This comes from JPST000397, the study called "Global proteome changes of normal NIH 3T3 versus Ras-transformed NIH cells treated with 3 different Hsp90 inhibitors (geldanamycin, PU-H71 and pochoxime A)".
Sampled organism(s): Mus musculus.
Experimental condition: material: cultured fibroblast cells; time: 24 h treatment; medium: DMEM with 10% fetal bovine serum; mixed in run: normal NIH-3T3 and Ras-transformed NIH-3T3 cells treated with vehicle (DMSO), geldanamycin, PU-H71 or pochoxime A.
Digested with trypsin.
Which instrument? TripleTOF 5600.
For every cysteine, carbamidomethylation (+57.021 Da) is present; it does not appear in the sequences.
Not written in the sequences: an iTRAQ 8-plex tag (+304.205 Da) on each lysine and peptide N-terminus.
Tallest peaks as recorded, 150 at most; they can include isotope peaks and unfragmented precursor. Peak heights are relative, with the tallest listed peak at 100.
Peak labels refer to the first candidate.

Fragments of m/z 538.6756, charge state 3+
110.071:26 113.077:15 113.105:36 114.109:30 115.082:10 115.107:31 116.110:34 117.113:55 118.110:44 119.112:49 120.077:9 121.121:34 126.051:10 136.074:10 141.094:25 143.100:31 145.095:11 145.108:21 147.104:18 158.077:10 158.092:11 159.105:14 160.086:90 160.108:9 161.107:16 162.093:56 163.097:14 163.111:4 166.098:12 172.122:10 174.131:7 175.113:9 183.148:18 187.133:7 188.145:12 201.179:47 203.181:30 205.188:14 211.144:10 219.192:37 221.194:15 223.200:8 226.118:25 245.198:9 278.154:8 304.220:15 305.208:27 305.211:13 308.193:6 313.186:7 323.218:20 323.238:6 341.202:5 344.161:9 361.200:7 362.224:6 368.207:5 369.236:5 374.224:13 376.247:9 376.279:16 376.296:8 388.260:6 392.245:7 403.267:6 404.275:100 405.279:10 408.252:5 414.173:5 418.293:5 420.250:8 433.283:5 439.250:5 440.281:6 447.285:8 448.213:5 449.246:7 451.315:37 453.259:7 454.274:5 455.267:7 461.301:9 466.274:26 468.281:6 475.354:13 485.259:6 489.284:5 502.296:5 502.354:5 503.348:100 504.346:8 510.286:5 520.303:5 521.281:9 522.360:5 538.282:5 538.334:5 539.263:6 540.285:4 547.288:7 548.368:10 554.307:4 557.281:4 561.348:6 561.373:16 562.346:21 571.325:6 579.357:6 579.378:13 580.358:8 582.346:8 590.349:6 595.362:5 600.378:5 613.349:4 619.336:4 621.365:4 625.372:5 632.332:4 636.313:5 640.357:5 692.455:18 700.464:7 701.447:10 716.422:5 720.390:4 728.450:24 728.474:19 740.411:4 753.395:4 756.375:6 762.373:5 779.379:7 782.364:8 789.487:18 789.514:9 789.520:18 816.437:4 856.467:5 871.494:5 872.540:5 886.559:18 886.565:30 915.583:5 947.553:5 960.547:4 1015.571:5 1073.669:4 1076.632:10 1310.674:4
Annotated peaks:
113.105: reporter
114.109: reporter
115.107: reporter
116.110: reporter
117.113: reporter
118.110: reporter
119.112: reporter
121.121: reporter
305.211: intact tag
308.193: int. PPL
376.279: a1
404.275: b1
405.279: b1 M+1
451.315: y1
475.354: a2
503.348: b2
562.346: y2-NH3
579.378: y2
692.455: y3
700.464: a4
728.450: b4
789.514: y4
886.565: y5
Putative peptide: VVPQPPLQK
Conf.: 99%
Could also be: none found
Formula: C61[13C]14H128N18[15N]2O18 | Calculated monoisotopic mass: 1613.0126 Da | Bonds covered: 7 of 8 | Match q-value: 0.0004 | Observed mass: 1613.005 Da | Order taken from the database: P3-Q4